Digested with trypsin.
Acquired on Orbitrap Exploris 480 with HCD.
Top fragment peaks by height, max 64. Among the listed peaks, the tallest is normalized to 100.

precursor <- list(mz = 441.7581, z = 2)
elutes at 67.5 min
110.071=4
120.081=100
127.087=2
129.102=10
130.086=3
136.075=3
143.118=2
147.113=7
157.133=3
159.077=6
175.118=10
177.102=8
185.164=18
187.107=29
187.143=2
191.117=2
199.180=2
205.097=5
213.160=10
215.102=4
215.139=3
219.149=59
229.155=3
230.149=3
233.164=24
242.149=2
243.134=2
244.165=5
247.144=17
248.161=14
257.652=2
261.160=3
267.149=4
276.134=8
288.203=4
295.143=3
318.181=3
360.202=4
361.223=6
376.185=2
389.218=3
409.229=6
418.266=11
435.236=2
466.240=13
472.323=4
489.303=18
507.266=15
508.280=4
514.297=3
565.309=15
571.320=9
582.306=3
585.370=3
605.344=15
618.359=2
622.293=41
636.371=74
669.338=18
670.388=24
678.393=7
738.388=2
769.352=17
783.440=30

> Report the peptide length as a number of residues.
Peptide length = 8 residues.

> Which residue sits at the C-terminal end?
Lysine, K.

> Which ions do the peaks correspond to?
{"147.113": "y1", "248.161": "y2", "418.266": "y4", "489.303": "y5", "636.371": "y6", "783.440": "y7", "247.144": "b2", "129.102": "y1-H2O", "130.086": "y1-NH3", "230.149": "y2-H2O", "618.359": "y6-H2O", "219.149": "a2", "187.143": "internal LT-CO", "215.139": "internal LT", "242.149": "internal AGL", "267.149": "internal FF-CO", "276.134": "internal FAG", "295.143": "internal FF", "389.218": "internal FAGL", "120.081": "immonium F"}

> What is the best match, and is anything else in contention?
1. VFFAGLTK: 0.99

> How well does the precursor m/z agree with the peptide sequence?
The calculated m/z is 441.7578, so the error is +0.6 ppm.

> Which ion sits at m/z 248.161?
The peak at m/z 248.161 belongs to y2, i.e. the last 2 residues (TK), charge 1+.

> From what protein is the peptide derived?
Pseudouridine synthase (BT_3872, Q8A0Z9, Bacteroides thetaiotaomicron), residues 464 to 471; number of other genes with the same peptide: 12.

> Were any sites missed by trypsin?
Missed sites: 0.